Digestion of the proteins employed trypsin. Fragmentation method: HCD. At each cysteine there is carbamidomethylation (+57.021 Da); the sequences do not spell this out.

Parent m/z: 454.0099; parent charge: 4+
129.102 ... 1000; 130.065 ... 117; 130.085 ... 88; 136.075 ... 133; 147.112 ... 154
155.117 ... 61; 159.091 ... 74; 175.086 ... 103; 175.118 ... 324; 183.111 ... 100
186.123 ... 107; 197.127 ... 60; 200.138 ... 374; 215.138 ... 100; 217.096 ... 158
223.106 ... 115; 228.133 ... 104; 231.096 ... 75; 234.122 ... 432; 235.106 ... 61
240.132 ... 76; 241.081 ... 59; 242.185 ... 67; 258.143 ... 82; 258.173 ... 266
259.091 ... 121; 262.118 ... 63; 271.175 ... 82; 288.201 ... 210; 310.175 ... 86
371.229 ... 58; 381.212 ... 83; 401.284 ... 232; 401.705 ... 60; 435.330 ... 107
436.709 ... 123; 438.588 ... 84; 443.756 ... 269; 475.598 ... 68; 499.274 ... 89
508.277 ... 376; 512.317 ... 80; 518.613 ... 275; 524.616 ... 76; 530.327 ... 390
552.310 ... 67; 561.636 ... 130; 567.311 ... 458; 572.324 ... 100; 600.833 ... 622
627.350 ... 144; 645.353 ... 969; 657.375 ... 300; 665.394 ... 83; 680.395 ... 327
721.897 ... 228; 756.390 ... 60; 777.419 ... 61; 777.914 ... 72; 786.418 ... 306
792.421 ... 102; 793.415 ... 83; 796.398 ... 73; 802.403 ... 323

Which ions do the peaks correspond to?
mz,ion
175.118,y1
242.185,b2
258.173,y4++
371.229,b3
438.588,y11+++
443.756,y7++
499.274,y8-H2O++
508.277,y8++
524.616,y13+++
567.311,y14+++
572.324,y9++
600.833,y10++
627.350,y5-NH3
657.375,y11++
721.897,y12++
756.390,y6-NH3
777.419,y13-H2O++
777.914,y13-H2O++ iso1
786.418,y13++

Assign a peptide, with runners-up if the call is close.
1. LKEEIGKELEELRAR (0.99)